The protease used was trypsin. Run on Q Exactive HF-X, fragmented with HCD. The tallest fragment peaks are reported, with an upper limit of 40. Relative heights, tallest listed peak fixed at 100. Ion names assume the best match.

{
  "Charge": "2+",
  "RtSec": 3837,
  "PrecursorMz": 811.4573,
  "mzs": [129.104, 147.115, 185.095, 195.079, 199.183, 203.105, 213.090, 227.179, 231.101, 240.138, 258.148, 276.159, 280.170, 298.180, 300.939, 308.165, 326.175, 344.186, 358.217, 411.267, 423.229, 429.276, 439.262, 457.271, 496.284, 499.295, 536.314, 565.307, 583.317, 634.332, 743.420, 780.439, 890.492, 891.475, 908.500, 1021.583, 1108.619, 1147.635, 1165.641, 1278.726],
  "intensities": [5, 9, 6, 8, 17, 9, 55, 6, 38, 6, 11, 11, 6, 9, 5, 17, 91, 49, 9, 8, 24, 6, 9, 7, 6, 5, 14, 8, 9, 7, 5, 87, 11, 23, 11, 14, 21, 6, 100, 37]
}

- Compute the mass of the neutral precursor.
  Neutral mass = 2 × (m/z − 1.00728) = 1620.900 Da.

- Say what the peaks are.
  147.115 y1 +K, 276.159 y2 +E, 423.229 y3 +F, 536.314 y4 +L, 780.439 y6 +PF, 908.500 y7 +Q, 1021.583 y8 +L, 1108.619 y9 +S, 1165.641 y10 +G, 1278.726 y11 +I, 231.101 b2 +ET, 344.186 b3 +I, 457.271 b4 +I, 129.104 y1-H2O, 258.148 y2-H2O, 890.492 y7-H2O, 891.475 y7-NH3, 1147.635 y10-H2O, 213.090 b2-H2O, 326.175 b3-H2O, 439.262 b4-H2O, 496.284 b5-H2O, 203.105 a2, 429.276 a4, 199.183 int(II-CO), 227.179 int(II), 358.217 int(PFL), 634.332 int(PFLFE)

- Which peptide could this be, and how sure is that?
  ETIIGSLQPFLFEK
ID confidence: 99%

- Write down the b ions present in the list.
  b2, b3 and b4.